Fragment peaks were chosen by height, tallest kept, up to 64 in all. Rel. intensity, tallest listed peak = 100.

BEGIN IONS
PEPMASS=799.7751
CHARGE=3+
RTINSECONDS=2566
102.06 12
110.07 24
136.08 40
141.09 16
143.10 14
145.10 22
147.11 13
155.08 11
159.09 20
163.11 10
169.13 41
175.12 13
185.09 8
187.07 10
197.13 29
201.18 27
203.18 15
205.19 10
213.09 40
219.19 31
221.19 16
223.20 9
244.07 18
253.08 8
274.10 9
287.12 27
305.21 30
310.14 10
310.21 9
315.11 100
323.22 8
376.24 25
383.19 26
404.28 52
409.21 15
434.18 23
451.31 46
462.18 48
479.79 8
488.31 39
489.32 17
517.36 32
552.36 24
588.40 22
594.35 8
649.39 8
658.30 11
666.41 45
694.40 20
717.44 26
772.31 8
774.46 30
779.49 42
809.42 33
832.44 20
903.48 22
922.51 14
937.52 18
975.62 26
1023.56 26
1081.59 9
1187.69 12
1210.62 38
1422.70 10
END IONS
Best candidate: (itraq8)-VLAEGYSGEPDPVLNTK(itraq8)
How sure: 99%
Close rivals: nothing close
Modifications: an iTRAQ 8-plex tag on the N-terminus and an iTRAQ 8-plex tag on K17
Elemental formula: C93[13C]14H173N25[15N]2O34
Calculated mass: 2396.3049 Da
Error: -0.6 ppm
Intensity explained: 41%
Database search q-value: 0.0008
Protein's organism: Penaeus vannamei
Order not shown by the fragments: S7-E9, P10-D11, P12-V13
Peaks accounted for: {"102.06": "imm(E)", "136.08": "imm(Y)", "274.10": "internal SGE", "305.21": "whole tag", "310.21": "internal PVL", "404.28": "b1", "409.21": "internal PDPV", "451.31": "y1", "479.79": "y6-17^2", "488.31": "y6^2", "517.36": "b2", "552.36": "y2", "588.40": "b3", "594.35": "y8^2", "649.39": "y3-17", "666.41": "y3", "717.44": "b4", "774.46": "b5", "779.49": "y4", "937.52": "b6", "975.62": "y6", "1187.69": "y8", "1210.62": "b9", "1422.70": "b11"}

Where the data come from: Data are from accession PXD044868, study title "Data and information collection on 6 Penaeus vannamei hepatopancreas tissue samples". In terms of species, the sample is from Penaeus vannamei. The protease here was trypsin. Spectra from Q Exactive HF.